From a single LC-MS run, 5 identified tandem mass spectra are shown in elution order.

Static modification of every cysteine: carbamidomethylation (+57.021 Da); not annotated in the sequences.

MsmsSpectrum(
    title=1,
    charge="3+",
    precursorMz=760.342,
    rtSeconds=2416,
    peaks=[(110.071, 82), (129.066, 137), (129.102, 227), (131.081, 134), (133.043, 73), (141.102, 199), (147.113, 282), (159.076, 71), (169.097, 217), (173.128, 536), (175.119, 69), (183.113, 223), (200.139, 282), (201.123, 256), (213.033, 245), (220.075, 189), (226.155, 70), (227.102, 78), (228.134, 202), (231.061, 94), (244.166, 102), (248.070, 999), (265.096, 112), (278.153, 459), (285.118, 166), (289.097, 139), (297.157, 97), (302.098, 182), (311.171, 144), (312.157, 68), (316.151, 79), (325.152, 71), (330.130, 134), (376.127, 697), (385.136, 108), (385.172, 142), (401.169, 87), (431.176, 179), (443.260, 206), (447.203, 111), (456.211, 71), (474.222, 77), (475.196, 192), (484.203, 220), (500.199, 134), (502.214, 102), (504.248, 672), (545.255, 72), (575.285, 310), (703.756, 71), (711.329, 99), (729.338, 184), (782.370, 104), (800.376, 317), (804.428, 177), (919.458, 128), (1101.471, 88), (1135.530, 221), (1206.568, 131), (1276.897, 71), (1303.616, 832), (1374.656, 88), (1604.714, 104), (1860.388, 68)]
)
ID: SCQVTVDDAPASEN(deam)TKAPEMK
Chance of being right: 99%
Bond coverage: 14 of 20
Precursor neutral mass: 2278.004 Da
Fragment matches:
147.113,y1
278.153,y2
504.248,y4
575.285,y5
804.428,y7
919.458,y8
1135.530,y10
1206.568,y11
1303.616,y12
1374.656,y13
1604.714,y15
248.070,b2
376.127,b3
475.196,b4
129.102,y1-18
220.075,a2
447.203,a4
131.081,int(AS-28)
141.102,int(AP-28)
159.076,int(AS)
169.097,int(AP)
173.128,int(VT-28)
183.113,int(VT-18)
200.139,int(KA)
201.123,int(VT)
227.102,int(PE)
228.134,int(QV)
231.061,int(DD)
289.097,int(CQ)
302.098,int(DDA)
316.151,int(TVD)
330.130,int(VDD)
385.172,int(PASE)
401.169,int(VDDA)
431.176,int(TVDD)
474.222,int(EN(deam)TK)
500.199,int(PASEN(deam))
133.043,immonium C(cam)

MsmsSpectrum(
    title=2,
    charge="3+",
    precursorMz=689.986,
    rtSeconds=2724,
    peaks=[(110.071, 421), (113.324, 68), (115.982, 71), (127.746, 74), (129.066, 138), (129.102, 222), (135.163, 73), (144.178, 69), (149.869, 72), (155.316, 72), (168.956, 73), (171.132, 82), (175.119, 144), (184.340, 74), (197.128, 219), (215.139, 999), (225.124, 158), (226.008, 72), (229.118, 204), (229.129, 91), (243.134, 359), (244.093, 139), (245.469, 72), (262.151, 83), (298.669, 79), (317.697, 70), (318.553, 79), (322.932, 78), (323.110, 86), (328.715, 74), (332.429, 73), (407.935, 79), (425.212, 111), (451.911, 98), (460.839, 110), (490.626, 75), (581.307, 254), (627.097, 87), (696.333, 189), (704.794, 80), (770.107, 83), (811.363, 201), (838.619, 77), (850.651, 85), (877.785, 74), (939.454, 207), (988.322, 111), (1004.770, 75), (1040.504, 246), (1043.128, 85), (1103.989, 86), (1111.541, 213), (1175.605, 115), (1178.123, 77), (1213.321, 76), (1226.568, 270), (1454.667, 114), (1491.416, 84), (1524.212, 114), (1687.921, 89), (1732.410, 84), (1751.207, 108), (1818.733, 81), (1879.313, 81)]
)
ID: ELLDN(deam)GAGADATKDDGVYSR
Chance of being right: 98%
Bond coverage: 11 of 19
Precursor neutral mass: 2066.936 Da
Fragment matches:
175.119,y1
262.151,y2
425.212,y3
581.307,y5
696.333,y6
811.363,y7
939.454,y8
1040.504,y9
1111.541,y10
1226.568,y11
243.134,b2
225.124,b2-18
215.139,a2
129.066,int(GA)
229.118,int(LD)
244.093,int(N(deam)GA)

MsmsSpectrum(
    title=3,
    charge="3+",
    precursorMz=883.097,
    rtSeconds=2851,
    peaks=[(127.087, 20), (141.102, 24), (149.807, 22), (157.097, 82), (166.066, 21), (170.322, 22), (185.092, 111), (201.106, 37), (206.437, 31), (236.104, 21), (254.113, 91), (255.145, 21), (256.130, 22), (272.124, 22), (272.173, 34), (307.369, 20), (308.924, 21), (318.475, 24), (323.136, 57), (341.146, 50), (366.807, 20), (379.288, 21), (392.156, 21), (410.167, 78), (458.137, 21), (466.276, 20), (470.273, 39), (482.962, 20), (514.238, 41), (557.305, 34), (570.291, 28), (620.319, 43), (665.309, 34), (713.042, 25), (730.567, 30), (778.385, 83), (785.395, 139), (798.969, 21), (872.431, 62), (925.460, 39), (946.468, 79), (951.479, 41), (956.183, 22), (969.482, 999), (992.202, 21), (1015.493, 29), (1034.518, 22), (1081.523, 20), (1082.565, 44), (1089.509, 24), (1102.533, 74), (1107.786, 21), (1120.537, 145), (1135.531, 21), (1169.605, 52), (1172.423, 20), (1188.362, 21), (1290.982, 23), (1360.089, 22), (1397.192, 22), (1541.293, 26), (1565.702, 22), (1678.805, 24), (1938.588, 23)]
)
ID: LGPASGHGTPASSPSSSSLPSPMSPTPR
Chance of being right: 90%
Bond coverage: 12 of 27
Precursor neutral mass: 2646.269 Da
Fragment matches:
272.173,y2
470.273,y4
557.305,y5
785.395,y7
872.431,y8
969.482,y9
1082.565,y10
1169.605,y11
620.319,b7
778.385,b9
946.468,b11
1120.537,b13
1565.702,b18
1678.805,b19
1089.509,b24(2+)
255.145,y2-17
951.479,y9-18
1015.493,b12-18
1102.533,b13-18
157.097,int(SP-28)
185.092,int(SP)
254.113,int(SSP-18)
256.130,int(PAS)
272.124,int(SSP)

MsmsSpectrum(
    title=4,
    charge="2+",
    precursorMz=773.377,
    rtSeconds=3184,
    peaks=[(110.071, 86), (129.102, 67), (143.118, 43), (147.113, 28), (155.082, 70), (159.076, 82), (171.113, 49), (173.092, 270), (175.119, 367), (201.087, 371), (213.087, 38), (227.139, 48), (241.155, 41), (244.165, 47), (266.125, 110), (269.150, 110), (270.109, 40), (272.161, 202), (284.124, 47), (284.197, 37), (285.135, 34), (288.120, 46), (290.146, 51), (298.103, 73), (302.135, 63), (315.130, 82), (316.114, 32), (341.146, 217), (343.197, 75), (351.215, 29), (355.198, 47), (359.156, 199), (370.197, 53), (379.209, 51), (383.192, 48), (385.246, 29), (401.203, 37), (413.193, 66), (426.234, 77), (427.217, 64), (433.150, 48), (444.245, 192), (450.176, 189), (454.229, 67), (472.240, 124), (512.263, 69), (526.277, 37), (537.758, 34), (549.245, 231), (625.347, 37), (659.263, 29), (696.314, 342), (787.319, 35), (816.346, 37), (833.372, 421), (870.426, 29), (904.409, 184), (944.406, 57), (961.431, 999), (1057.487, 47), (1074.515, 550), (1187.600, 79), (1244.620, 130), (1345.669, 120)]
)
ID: AETGLLGAHFVCDR
Chance of being right: 99%
Bond coverage: 12 of 13
Precursor neutral mass: 1544.739 Da
Fragment matches:
175.119,y1
290.146,y2
450.176,y3
549.245,y4
696.314,y5
833.372,y6
904.409,y7
961.431,y8
1074.515,y9
537.758,y9(2+)
1187.600,y10
1244.620,y11
1345.669,y12
201.087,b2
302.135,b3
359.156,b4
472.240,b5
433.150,y3-17
816.346,y6-17
944.406,y8-17
1057.487,y9-17
284.124,b3-18
341.146,b4-18
454.229,b5-18
173.092,a2
444.245,a5
143.118,int(GL-28)
159.076,int(TG)
171.113,int(GL)
266.125,int(GAH)
270.109,int(ETG-18)
272.161,int(TGL)
284.197,int(GLL)
285.135,int(HF)
288.120,int(ETG)
379.209,int(LGAH)
385.246,int(TGLL)
401.203,int(ETGL)
413.193,int(GAHF)
110.071,immonium H

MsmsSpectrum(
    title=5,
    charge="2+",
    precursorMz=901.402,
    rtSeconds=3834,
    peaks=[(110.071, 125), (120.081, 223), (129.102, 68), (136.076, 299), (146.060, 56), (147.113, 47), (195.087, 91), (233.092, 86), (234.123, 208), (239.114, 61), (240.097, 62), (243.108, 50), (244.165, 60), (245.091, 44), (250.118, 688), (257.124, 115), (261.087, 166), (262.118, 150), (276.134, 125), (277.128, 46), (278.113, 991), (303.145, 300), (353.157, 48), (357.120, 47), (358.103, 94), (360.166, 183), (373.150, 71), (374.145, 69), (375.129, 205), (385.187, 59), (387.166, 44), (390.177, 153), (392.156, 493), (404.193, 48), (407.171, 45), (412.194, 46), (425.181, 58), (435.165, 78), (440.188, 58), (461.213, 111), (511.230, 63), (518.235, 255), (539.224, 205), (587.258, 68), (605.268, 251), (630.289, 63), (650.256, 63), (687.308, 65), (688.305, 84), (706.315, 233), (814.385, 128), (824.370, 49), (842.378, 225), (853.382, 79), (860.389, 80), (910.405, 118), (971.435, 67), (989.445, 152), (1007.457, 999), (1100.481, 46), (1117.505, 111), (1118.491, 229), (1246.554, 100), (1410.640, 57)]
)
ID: NYNFQQPGFTSGTGHF
Chance of being right: 99%
Bond coverage: 12 of 15
Precursor neutral mass: 1800.789 Da
Fragment matches:
303.145,y2
360.166,y3
461.213,y4
518.235,y5
605.268,y6
706.315,y7
853.382,y8
910.405,y9
1007.457,y10
1410.640,y13
278.113,b2
392.156,b3
539.224,b4
587.258,y6-18
688.305,y7-18
989.445,y10-18
1117.505,y11-18
1118.491,y11-17
1246.554,y12-17
261.087,b2-17
374.145,b3-18
375.129,b3-17
650.256,b5-17
250.118,a2
511.230,a4
195.087,int(GH)
234.123,int(NF-28)
257.124,int(QQ)
262.118,int(NF)
276.134,int(FQ)
353.157,int(GTGH)
390.177,int(NFQ)
404.193,int(FQQ)
425.181,int(YNF)
110.071,immonium H
120.081,immonium F
136.076,immonium Y

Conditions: Sampled organism(s): Homo sapiens. Recorded for this sample: clinical group: histologically normal; time: adult; material: rectum; extract: basic reversed-phase peptide fractionation; method: basic reversed-phase fractionation, LTQ Orbitrap Elite; fraction: 13. The fragmentation method was HCD.